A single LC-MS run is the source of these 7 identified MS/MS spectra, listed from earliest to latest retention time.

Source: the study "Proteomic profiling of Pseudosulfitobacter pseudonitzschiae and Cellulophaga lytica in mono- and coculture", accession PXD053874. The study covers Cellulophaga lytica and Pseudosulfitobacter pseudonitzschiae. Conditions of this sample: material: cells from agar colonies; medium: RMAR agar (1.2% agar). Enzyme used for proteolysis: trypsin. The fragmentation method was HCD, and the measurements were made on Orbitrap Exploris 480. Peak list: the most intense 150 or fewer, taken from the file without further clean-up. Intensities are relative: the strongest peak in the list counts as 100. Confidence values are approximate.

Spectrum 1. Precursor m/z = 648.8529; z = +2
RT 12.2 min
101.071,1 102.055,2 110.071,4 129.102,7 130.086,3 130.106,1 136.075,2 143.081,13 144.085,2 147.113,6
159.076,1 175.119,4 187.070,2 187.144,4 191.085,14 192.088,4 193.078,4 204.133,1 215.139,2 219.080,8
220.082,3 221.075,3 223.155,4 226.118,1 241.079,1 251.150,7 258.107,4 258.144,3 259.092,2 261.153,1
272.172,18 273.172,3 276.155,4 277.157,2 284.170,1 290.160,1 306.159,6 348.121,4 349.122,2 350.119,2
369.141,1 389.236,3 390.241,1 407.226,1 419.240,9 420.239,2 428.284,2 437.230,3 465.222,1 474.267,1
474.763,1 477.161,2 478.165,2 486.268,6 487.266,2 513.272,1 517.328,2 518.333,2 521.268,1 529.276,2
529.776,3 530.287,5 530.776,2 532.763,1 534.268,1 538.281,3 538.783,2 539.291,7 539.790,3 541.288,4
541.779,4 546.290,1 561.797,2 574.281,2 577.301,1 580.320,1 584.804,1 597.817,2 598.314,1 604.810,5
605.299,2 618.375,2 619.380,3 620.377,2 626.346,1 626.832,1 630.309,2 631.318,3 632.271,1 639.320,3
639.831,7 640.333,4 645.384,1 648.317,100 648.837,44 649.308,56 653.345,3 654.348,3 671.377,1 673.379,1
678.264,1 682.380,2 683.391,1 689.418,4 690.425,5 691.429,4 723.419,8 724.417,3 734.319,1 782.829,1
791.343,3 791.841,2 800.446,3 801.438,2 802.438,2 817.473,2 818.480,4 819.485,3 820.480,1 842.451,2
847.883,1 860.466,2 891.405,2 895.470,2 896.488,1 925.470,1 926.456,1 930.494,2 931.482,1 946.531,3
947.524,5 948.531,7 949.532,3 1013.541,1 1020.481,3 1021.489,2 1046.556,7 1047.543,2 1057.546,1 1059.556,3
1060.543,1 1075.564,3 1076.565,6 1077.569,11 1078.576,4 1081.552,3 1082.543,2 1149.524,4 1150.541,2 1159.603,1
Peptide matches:
1. HLWHPLTQHK (0.90)
PTMs: none
Calculated monoisotopic mass: 1295.6887 Da
Backbone bonds with an ion: 7 of 9
Peaks accounted for: 101.071 imm Q; 110.071 imm H; 129.102 y1-H2O; 130.086 y1-NH3; 130.106 y1-H2O 13C; 147.113 y1; 223.155 a2; 251.150 b2; 284.170 y2; 437.230 b3; 513.272 y4; 546.290 a4; 574.281 b4; 580.320 y9++; 723.419 y6; 724.417 y6 13C; 842.451 y7-H2O; 860.466 y7; 1013.541 b8; 1046.556 y8
Further peaks fit a co-eluting peptide: SMEEQATKIEK, 2+, precursor 647.32. Ions: 219.080 b2; 276.155 y2; 348.121 b3; 389.236 y3; 477.161 b4; 689.418 y6; 817.473 y7; 1075.564 y9

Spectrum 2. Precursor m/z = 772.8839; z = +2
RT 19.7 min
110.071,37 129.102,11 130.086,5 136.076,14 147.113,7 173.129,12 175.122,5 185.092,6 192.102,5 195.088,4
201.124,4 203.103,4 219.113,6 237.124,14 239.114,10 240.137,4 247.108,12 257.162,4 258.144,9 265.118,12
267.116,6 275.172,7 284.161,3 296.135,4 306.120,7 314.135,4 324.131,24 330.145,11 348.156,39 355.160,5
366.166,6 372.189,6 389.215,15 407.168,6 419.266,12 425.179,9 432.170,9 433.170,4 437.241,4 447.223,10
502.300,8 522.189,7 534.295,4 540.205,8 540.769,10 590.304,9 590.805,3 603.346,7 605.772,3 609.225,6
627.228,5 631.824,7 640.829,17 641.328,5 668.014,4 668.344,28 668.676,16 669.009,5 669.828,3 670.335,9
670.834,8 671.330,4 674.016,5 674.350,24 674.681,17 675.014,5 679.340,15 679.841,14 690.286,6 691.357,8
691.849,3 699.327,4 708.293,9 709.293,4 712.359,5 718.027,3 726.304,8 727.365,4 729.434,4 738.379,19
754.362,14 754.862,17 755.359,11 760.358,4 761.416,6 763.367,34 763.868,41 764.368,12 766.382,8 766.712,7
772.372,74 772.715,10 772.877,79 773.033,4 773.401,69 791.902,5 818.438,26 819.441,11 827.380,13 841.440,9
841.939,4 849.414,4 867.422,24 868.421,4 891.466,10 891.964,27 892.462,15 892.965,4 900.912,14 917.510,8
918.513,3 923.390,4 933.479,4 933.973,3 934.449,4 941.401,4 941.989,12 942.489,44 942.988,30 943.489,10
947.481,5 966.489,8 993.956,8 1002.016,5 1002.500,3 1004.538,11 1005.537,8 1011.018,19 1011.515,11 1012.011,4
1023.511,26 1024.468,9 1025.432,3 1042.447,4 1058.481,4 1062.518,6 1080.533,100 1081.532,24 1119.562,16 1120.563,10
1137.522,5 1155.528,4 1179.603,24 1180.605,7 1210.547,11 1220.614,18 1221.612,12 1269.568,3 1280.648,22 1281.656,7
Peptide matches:
1. YTTVGGVEGFDGSKK (0.99)
PTMs: none
Calculated monoisotopic mass: 1543.7518 Da
Backbone bonds with an ion: 10 of 14
Peaks accounted for: 129.102 y1-H2O; 130.086 y1-NH3; 136.076 imm Y; 147.113 y1; 237.124 a2; 247.108 b2-H2O; 258.144 int. TVG; 265.118 b2; 348.156 b3-H2O; 366.166 b3; 419.266 y4; 447.223 b4-H2O; 540.769 y11++; 590.304 y12++; 590.805 y12++ 13C; 631.824 y13-H2O++; 640.829 y13++; 641.328 y13++ 13C; 691.357 y14++; 738.379 y7; 849.414 y8-H2O; 867.422 y8; 868.421 y8 13C; 966.489 y9; 1023.511 y10; 1062.518 y11-H2O; 1080.533 y11; 1081.532 y11 13C; 1179.603 y12; 1180.605 y12 13C; 1280.648 y13; 1281.656 y13 13C

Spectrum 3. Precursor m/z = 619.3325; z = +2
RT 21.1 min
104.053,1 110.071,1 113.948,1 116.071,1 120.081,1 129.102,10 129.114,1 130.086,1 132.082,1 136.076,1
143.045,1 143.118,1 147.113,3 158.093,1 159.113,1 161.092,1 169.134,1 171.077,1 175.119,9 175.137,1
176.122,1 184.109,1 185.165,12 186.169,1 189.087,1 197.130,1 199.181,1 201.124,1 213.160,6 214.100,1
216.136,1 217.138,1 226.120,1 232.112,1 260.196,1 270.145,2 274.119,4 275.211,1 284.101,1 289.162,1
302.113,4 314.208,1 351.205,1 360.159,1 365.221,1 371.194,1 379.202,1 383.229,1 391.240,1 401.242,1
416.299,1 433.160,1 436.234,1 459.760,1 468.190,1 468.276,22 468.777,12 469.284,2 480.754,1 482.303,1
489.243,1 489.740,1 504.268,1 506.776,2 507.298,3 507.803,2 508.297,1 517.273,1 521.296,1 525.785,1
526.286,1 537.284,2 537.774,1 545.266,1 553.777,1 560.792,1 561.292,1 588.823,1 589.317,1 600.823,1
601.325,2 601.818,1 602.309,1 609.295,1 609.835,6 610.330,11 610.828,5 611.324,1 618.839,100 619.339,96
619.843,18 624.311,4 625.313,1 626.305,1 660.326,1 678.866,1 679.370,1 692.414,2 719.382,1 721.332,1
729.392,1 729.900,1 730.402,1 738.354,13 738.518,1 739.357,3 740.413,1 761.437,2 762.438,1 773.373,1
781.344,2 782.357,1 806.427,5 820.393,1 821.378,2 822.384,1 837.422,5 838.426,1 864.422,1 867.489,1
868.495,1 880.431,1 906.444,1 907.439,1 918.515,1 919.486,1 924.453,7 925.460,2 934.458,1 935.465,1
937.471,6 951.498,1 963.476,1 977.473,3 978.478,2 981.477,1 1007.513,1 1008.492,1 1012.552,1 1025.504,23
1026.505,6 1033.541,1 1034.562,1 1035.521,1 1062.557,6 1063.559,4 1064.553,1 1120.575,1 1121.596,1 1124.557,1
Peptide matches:
1. LVTSVNSTFNR (0.99)
PTMs: none
Calculated monoisotopic mass: 1236.6463 Da
Backbone bonds with an ion: 9 of 10
Peaks accounted for: 120.081 imm F; 129.114 imm R; 158.093 y1-NH3; 161.092 int. TS-CO; 171.077 int. TS-H2O; 175.119 y1; 176.122 y1 13C; 185.165 a2; 186.169 a2 13C; 189.087 int. TS; 201.124 int. VT; 213.160 b2; 289.162 y2; 314.208 b3; 383.229 b4-H2O; 401.242 b4; 436.234 y3; 482.303 b5-H2O; 537.284 y4; 610.330 prec-H2O++; 610.828 prec-H2O++ 13C; 611.324 prec-H2O++ 13C2; 624.311 y5; 625.313 y5 13C; 721.332 y6-NH3; 738.354 y6; 739.357 y6 13C; 820.393 y7-NH3; 837.422 y7; 838.426 y7 13C; 906.444 y8-H2O; 907.439 y8-H2O 13C; 924.453 y8; 925.460 y8 13C; 1025.504 y9; 1026.505 y9 13C

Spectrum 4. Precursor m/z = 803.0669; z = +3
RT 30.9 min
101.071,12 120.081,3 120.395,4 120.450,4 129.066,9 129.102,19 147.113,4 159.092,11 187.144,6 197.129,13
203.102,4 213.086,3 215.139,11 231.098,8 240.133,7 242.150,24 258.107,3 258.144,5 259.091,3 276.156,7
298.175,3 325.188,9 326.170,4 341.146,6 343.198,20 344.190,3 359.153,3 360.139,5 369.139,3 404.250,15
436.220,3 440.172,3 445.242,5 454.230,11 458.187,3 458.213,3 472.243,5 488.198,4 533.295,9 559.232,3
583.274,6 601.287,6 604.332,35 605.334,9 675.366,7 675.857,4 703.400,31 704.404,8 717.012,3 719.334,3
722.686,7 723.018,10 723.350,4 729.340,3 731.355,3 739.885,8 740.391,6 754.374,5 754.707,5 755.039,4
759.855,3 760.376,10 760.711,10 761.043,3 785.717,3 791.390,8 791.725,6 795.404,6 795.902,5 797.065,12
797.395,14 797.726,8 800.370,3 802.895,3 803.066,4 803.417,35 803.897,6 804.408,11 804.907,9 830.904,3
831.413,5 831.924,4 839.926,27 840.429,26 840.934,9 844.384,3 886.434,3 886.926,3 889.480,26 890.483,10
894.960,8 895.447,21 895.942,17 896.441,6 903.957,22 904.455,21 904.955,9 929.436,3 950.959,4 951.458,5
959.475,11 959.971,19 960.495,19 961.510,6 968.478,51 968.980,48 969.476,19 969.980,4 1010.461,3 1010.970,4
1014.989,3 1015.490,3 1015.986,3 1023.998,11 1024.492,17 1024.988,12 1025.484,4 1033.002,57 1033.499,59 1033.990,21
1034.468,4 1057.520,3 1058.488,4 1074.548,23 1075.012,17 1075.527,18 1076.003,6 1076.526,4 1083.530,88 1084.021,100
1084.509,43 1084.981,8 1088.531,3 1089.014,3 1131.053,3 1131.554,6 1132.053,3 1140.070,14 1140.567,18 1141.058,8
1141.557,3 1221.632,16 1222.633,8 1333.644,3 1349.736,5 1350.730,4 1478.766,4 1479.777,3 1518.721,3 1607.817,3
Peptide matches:
1. GALTEEQAEEKFNAWVAEKEK (0.99)
PTMs: none
Calculated monoisotopic mass: 2406.1703 Da
Backbone bonds with an ion: 18 of 20
Peaks accounted for: 101.071 a2; 120.081 imm F; 129.066 b2; 129.102 y1-H2O; 147.113 y1; 159.092 imm W; 187.144 int. LT-CO; 197.129 int. LT-H2O; 203.102 int. TE-CO; 213.086 int. TE-H2O; 215.139 int. LT; 231.098 int. TE; 242.150 b3; 258.107 int. EQ; 258.144 y2-H2O; 259.091 int. EE; 276.156 y2; 325.188 b4-H2O; 343.198 b4; 360.139 int. TEE; 404.250 y3; 445.242 y7++; 454.230 b5-H2O; 458.187 int. EEQA; 472.243 b5; 488.198 int. TEEQ; 533.295 y4; 583.274 b6-H2O; 601.287 b6; 604.332 y5; 605.334 y5 13C; 675.366 y11++; 703.400 y6; 704.404 y6 13C; 722.686 y18+++; 723.018 y18+++ 13C; 723.350 y18+++ 13C2; 729.340 b7; 739.885 y12++; 740.391 y12++ 13C; 759.855 b14++; 760.376 y19+++; 760.711 y19+++ 13C; 761.043 y19+++ 13C2; 795.404 y13-H2O++; 795.902 y13-H2O++ 13C; 797.065 prec-H2O+++; 797.395 prec-H2O+++ 13C; 797.726 prec-H2O+++ 13C2; 800.370 b8; 803.066 prec+++; 831.413 y14-NH3++; 839.926 y14++; 840.429 y14++ 13C; 840.934 y14++ 13C2; 844.384 b15-NH3++; 889.480 y7; 890.483 y7 13C; 894.960 y15-H2O++; 895.447 y15-NH3++; 895.942 y15-NH3++ 13C; 896.441 y15-NH3++ 13C2; 903.957 y15++; 904.455 y15++ 13C; 904.955 y15++ 13C2; 929.436 b9; 959.475 y16-H2O++; 959.971 y16-NH3++; 968.478 y16++; 968.980 y16++ 13C; 969.476 y16++ 13C2; 969.980 y16++ 13C3; 1023.998 y17-H2O++; 1024.492 y17-NH3++; 1024.988 y17-NH3++ 13C; 1025.484 y17-NH3++ 13C2; 1033.002 y17++; 1033.499 y17++ 13C; 1057.520 y9-NH3; 1074.548 y9; 1075.012 y18-NH3++; 1083.530 y18++; 1131.053 b20++; 1131.554 y19-NH3++; 1132.053 y19-NH3++ 13C; 1140.070 y19++; 1140.567 y19++ 13C; 1221.632 y10; 1222.633 y10 13C; 1333.644 b12; 1349.736 y11; 1350.730 y11 13C; 1478.766 y12; 1479.777 y12 13C; 1518.721 b14; 1607.817 y13

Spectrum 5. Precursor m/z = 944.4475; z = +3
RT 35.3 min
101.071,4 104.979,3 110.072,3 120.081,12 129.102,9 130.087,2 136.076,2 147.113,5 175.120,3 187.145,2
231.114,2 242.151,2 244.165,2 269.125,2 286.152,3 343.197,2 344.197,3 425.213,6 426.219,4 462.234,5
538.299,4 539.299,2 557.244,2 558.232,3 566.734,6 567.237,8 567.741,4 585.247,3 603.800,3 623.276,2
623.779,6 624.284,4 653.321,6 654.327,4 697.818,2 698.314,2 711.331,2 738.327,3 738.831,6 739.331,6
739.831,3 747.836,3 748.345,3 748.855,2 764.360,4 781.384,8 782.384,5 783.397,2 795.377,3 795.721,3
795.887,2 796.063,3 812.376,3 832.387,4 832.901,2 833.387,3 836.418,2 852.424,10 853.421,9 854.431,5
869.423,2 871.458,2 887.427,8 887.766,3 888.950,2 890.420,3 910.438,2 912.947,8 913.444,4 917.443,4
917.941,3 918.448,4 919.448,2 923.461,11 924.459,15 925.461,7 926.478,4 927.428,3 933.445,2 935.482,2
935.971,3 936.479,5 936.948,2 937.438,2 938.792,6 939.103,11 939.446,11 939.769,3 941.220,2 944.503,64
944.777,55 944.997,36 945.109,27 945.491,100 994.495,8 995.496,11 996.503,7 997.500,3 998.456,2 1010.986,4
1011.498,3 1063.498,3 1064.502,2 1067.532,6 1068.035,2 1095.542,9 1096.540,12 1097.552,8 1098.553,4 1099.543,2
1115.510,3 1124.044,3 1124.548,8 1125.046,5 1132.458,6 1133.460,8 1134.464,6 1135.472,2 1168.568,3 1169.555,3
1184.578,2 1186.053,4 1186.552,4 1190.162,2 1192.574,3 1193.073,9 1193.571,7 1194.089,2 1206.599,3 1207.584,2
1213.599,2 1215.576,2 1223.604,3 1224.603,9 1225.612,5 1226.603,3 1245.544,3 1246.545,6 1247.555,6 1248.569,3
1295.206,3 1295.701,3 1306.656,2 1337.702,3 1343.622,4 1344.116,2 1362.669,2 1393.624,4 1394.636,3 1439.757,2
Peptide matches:
1. GDFQHNLWGIKDDELSGRWDWEK (0.90)
PTMs: none
Calculated monoisotopic mass: 2830.3099 Da
Backbone bonds with an ion: 10 of 22
Peaks accounted for: 101.071 imm Q; 110.072 imm H; 120.081 imm F; 129.102 y1-H2O; 130.087 y1-NH3; 147.113 y1; 462.234 y3; 557.244 a5; 567.237 b5-H2O; 585.247 b5; 653.321 y10++; 697.818 b12-NH3++; 698.314 b12-NH3++ 13C; 812.376 b7; 832.387 y13++; 888.950 y14++; 917.443 y15++; 917.941 y15++ 13C; 918.448 y15++ 13C2; 998.456 b8; 1063.498 y8; 1064.502 y8 13C; 1115.510 y18-NH3++; 1124.044 y18++; 1168.568 b10; 1192.574 y19++; 1193.073 y19++ 13C; 1193.571 y19++ 13C2
Further peaks fit a co-eluting peptide: ERPYGNDGNEIFTLQTAAAQDISYR, 3+, precursor 943.79. Ions: 175.120 y1; 286.152 b2; 425.213 y3; 538.299 y4; 781.384 y6; 852.424 y7; 923.461 y8; 994.495 y9; 1095.542 y10; 1223.604 y11

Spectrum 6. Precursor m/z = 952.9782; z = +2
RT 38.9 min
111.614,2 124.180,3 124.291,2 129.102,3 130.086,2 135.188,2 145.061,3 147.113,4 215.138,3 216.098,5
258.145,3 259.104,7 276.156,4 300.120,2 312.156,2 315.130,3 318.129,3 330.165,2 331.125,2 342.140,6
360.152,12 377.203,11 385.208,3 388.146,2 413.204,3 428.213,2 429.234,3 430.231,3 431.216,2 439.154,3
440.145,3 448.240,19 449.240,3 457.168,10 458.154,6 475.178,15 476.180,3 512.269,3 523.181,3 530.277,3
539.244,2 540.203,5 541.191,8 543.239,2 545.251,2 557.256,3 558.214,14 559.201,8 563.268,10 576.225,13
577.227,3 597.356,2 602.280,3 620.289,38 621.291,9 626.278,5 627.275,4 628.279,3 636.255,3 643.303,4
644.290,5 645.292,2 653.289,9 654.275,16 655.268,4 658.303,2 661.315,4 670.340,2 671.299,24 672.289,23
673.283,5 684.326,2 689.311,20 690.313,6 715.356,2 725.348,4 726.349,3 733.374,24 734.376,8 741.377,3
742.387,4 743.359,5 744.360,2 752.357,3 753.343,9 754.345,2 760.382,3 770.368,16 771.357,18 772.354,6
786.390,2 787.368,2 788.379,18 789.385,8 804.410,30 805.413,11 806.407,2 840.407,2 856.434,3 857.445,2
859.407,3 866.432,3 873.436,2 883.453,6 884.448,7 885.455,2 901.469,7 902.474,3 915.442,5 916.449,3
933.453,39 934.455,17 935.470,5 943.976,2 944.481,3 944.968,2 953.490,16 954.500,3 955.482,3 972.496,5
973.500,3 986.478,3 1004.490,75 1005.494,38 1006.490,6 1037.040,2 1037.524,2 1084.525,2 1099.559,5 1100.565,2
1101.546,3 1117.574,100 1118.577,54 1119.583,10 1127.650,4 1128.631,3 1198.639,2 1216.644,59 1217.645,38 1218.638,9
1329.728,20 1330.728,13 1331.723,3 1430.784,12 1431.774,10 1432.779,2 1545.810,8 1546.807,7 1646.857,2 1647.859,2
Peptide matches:
1. SGNTDTLVLAEALGDATEK (0.99)
PTMs: none
Calculated monoisotopic mass: 1903.9375 Da
Backbone bonds with an ion: 17 of 18
Peaks accounted for: 129.102 y1-H2O; 130.086 y1-NH3; 145.061 b2; 147.113 y1; 215.138 int. TL; 216.098 int. NT; 258.145 y2-H2O; 259.104 b3; 276.156 y2; 300.120 int. TDT-H2O; 312.156 int. DTL-H2O; 318.129 int. TDT; 330.165 int. DTL; 331.125 int. NTD; 342.140 b4-H2O; 360.152 b4; 377.203 y3; 385.208 int. LAEA; 388.146 int. GNTD; 429.234 int. DTLV; 430.231 y4-H2O; 431.216 y4-NH3; 448.240 y4; 449.240 y4 13C; 457.168 b5-H2O; 458.154 b5-NH3; 475.178 b5; 476.180 b5 13C; 558.214 b6-H2O; 559.201 b6-NH3; 563.268 y5; 576.225 b6; 577.227 b6 13C; 602.280 y6-H2O; 620.289 y6; 621.291 y6 13C; 661.315 a7; 671.299 b7-H2O; 672.289 b7-NH3; 689.311 b7; 690.313 b7 13C; 715.356 y7-H2O; 733.374 y7; 734.376 y7 13C; 760.382 a8; 770.368 b8-H2O; 771.357 b8-NH3; 772.354 b8-NH3 13C; 788.379 b8; 789.385 b8 13C; 804.410 y8; 805.413 y8 13C; 883.453 b9-H2O; 901.469 b9; 902.474 b9 13C; 915.442 y9-H2O; 916.449 y9-H2O 13C; 933.453 y9; 934.455 y9 13C; 943.976 prec-H2O++; 944.481 prec-H2O++ 13C; 955.482 b10-NH3; 972.496 b10; 973.500 b10 13C; 986.478 y10-H2O; 1004.490 y10; 1005.494 y10 13C; 1006.490 y10 13C2; 1084.525 b11-NH3; 1099.559 y11-H2O; 1100.565 y11-H2O 13C; 1101.546 b11; 1117.574 y11; 1118.577 y11 13C; 1119.583 y11 13C2; 1198.639 y12-H2O; 1216.644 y12; 1217.645 y12 13C; 1218.638 y12 13C2; 1329.728 y13; 1330.728 y13 13C; 1331.723 y13 13C2; 1430.784 y14; 1545.810 y15; 1546.807 y15 13C; 1646.857 y16; 1647.859 y16 13C

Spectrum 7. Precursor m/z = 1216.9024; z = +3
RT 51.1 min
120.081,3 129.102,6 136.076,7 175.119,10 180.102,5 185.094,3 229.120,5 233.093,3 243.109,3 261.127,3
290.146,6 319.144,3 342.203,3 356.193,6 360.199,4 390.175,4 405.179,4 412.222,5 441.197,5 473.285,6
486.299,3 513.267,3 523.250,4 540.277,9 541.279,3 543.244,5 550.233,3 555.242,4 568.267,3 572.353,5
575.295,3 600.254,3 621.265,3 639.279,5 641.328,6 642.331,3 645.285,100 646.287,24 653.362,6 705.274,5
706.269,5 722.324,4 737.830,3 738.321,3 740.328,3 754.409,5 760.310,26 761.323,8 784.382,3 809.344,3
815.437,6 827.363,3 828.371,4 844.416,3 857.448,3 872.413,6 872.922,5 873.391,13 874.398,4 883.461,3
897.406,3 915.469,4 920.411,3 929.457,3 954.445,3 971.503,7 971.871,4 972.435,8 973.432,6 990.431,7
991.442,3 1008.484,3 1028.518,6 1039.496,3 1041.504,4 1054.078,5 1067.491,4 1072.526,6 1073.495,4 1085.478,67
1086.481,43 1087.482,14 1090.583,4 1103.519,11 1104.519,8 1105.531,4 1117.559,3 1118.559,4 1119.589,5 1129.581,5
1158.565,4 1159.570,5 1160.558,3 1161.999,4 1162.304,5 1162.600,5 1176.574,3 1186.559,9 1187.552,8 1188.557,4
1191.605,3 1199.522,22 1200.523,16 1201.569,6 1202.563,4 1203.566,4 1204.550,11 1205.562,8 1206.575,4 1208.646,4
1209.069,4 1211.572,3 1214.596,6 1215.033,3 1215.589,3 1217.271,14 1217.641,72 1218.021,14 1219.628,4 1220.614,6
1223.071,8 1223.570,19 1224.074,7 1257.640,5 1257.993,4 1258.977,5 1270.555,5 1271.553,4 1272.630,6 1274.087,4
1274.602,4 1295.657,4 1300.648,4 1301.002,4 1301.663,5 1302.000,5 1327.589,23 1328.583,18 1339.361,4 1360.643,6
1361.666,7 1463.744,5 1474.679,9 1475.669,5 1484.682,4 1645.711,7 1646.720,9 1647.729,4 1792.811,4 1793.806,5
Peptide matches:
1. LM[Oxidation]GSYATSYITPSLNQLFGNFGANPDLDPEEDR (0.99)
PTMs: oxidation on M2
Calculated monoisotopic mass: 3647.6726 Da
Backbone bonds with an ion: 19 of 32
Peaks accounted for: 120.081 imm F; 136.076 imm Y; 175.119 y1; 185.094 int. PS; 229.120 int. DL; 243.109 int. NQ; 261.127 b2; 290.146 y2; 356.193 int. LNQ; 390.175 int. NFGA; 405.179 b4; 412.222 int. PSLN; 441.197 int. PDLD; 540.277 int. PSLNQ; 541.279 int. PSLNQ 13C; 543.244 y9++; 550.233 b5-H2O; 600.254 y10++; 621.265 b6-H2O; 639.279 b6; 645.285 y5; 646.287 y5 13C; 653.362 int. PSLNQL; 722.324 b7-H2O; 737.830 y13++; 740.328 b7; 760.310 y6; 809.344 b8-H2O; 827.363 b8; 873.391 y7; 874.398 y7 13C; 990.431 b9; 991.442 b9 13C; 1085.478 y9; 1086.481 y9 13C; 1087.482 y9 13C2; 1103.519 b10; 1104.519 b10 13C; 1105.531 b10 13C2; 1186.559 b11-H2O; 1187.552 b11-H2O 13C; 1188.557 b11-H2O 13C2; 1199.522 y10; 1200.523 y10 13C; 1204.550 b11; 1205.562 b11 13C; 1206.575 b11 13C2; 1223.071 y22++; 1223.570 y22++ 13C; 1224.074 y22++ 13C2; 1270.555 y11; 1271.553 y11 13C; 1327.589 y12; 1328.583 y12 13C; 1645.711 y15; 1646.720 y15 13C; 1647.729 y15 13C2